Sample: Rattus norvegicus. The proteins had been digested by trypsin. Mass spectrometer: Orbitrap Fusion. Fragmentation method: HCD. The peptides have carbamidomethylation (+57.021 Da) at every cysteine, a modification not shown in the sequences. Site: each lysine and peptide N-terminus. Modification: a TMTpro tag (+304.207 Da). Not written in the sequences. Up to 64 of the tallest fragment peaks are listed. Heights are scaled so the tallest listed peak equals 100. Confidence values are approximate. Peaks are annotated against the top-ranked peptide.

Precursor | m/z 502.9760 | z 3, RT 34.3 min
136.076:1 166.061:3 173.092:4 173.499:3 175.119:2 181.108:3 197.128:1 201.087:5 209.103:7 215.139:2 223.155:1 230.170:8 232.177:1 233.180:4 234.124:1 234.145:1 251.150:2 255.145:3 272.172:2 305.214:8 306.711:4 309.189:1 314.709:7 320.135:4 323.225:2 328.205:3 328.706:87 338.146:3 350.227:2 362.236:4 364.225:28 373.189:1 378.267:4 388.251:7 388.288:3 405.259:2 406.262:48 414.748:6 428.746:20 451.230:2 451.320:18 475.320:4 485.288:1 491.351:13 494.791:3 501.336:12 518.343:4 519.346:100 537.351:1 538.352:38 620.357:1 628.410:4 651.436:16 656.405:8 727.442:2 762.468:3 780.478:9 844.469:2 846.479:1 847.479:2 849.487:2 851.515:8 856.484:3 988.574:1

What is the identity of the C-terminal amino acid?
It is lysine (K).

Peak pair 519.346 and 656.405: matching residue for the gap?
The gap amounts to 137.059; the matching residue is histidine (H) at residue mass 137.059.

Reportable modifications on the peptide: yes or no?
No, none to report.

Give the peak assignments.
451.320,y1
538.352,y2
651.436,y3
780.478,y4
851.515,y5
988.574,y6
494.791,y6^2
406.262,b1
519.346,b2
656.405,b3
328.706,b3^2
727.442,b4
364.225,b4^2
856.484,b5
428.746,b5^2
485.288,b6^2
762.468,y4-18
501.336,b2-18
378.267,a1
491.351,a2
628.410,a3
173.092,AE-28 internal
181.108,HA-28 internal
201.087,AE internal
209.103,HA internal
223.155,IH-28 internal
251.150,IH internal
320.135,HAE-18 internal
338.146,HAE internal
451.230,IHAE internal
305.214,whole tag

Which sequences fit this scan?
#1 TIHAELSK [0.99]